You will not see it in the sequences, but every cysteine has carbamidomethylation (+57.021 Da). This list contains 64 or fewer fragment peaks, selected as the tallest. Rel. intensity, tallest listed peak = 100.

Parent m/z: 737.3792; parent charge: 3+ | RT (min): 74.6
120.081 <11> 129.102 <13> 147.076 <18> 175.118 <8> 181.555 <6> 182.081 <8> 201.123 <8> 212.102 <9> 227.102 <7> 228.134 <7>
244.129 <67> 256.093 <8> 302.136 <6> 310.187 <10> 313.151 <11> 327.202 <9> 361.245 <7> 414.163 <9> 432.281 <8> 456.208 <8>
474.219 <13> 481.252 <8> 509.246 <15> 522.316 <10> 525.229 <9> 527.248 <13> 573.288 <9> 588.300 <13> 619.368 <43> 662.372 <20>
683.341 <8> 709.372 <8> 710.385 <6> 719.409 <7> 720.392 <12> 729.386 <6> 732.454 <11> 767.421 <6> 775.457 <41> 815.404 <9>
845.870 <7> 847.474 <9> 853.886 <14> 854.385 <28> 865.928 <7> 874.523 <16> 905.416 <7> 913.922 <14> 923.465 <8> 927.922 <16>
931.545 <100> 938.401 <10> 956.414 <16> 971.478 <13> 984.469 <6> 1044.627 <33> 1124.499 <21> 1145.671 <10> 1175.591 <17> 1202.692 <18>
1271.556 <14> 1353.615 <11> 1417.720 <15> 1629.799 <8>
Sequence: GVIPNTPDPASDAQDLPPLHR
Chance of being right: 90%
PTMs: none | Elemental formula: C96H152N28O32 | Explained intensity: 13% | Bond coverage: 5 of 20 | Observed mass: 2209.116 Da | Termini: one end was not made by the enzyme | Residues whose order the peaks leave open: G1-Q14, P18-H20
Peak identities:
175.118	y1
522.316	y4
619.368	y5
310.187	y5 2+
732.454	y6
847.474	y7
913.922	y17-NH3 2+
129.102	a2

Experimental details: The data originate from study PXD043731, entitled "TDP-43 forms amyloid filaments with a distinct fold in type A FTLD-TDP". Source organism: Homo sapiens. Protease for the digest: chymotrypsin. Acquired on Orbitrap Eclipse with HCD.